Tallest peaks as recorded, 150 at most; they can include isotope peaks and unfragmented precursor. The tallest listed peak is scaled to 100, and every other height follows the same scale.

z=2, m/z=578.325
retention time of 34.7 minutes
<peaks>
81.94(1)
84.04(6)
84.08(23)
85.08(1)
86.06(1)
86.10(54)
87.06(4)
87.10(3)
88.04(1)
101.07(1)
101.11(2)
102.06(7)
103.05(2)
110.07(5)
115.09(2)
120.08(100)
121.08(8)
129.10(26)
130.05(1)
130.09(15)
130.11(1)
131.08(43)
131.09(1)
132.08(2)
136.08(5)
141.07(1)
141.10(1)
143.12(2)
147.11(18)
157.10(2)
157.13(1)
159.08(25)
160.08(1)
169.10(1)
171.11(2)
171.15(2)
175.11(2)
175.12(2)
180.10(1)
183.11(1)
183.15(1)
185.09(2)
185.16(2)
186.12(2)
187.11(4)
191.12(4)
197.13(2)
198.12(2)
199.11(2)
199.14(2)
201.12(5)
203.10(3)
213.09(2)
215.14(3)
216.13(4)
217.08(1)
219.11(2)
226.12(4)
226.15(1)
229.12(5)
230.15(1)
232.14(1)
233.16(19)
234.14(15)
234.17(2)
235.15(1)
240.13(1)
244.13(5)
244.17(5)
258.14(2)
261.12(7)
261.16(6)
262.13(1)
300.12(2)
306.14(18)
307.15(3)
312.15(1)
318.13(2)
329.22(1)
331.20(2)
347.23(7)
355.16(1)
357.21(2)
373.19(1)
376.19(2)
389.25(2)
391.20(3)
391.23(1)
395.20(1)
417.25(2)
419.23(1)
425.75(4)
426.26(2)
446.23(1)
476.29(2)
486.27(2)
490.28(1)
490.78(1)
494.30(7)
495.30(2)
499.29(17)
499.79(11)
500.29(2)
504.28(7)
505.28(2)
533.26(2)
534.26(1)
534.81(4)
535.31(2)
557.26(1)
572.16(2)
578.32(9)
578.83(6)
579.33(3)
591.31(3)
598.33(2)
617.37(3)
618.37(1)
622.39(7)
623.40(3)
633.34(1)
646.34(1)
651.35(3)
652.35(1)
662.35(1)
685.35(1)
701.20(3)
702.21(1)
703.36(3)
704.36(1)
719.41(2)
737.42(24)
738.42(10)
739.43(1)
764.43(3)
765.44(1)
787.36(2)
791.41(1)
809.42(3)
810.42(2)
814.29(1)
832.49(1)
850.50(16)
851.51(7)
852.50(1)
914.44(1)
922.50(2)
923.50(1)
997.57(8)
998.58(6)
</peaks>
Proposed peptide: SAFIDKFLSK
Reliability: 99%
Modified residues: none
Molecular formula: C55H86N12O15
Backbone bonds with an ion: 9 of 9
Measured neutral mass: 1154.635 Da
Ion assignments: 147.11 -> y1, 234.14 -> y2, 347.23 -> y3, 494.30 -> y4, 622.39 -> y5, 737.42 -> y6, 850.50 -> y7, 425.75 -> y7²⁺, 997.57 -> y8, 499.29 -> y8²⁺, 534.81 -> y9²⁺, 159.08 -> b2, 306.14 -> b3, 419.23 -> b4, 662.35 -> b6, 809.42 -> b7, 922.50 -> b8, 129.10 -> y1-H2O, 130.09 -> y1-NH3, 216.13 -> y2-H2O, 329.22 -> y3-H2O, 476.29 -> y4-H2O, 719.41 -> y6-H2O, 832.49 -> y7-H2O, 490.28 -> y8-H2O²⁺, 141.07 -> b2-H2O, 791.41 -> b7-H2O, 131.08 -> a2, 391.23 -> a4, 578.32 -> parent²⁺, 183.11 -> int LS-H2O, 191.12 -> int AF-CO, 201.12 -> int LS, 219.11 -> int AF, 229.12 -> int ID, 233.16 -> int FI-CO, 244.13 -> int DK, 261.16 -> int FI, 357.21 -> int IDK, 376.19 -> int FID, 389.25 -> int KFL, 391.20 -> int DKF, 504.28 -> int FIDK, 84.08 -> immonium K-NH3, 86.10 -> immonium L/I, 88.04 -> immonium D, 101.11 -> immonium K, 120.08 -> immonium F, 85.08 -> immonium K-NH3 isotope, 87.10 -> immonium L/I isotope, 121.08 -> immonium F isotope, 130.11 -> y1-H2O isotope, 131.09 -> y1-NH3 isotope, 132.08 -> a2 isotope, 160.08 -> b2 isotope, 234.17 -> int FI-CO isotope, 235.15 -> y2 isotope, 307.15 -> b3 isotope, 426.26 -> y7²⁺ isotope, 490.78 -> y8-H2O²⁺ isotope, 495.30 -> y4 isotope, 499.79 -> y8²⁺ isotope, 500.29 -> y8²⁺ 2nd isotope, 505.28 -> int FIDK isotope, 535.31 -> y9²⁺ isotope, 578.83 -> parent²⁺ isotope, 579.33 -> parent²⁺ 2nd isotope, 623.40 -> y5 isotope, 738.42 -> y6 isotope, 739.43 -> y6 2nd isotope, 810.42 -> b7 isotope, 851.51 -> y7 isotope, 923.50 -> b8 isotope, 998.58 -> y8 isotope

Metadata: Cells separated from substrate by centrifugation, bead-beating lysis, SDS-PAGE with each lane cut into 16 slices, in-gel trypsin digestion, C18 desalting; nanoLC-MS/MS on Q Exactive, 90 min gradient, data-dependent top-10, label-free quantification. Sample details: organism: SEM1b microbial consortium (Ruminiclostridium thermocellum, Coprothermobacter proteolyticus, Methanothermobacter thermautotrophicus and others); material: cells from culture; medium: spruce cellulose medium; time: 23 h. Peptides were generated by digestion with trypsin. Fragmentation: HCD; instrument: Q Exactive.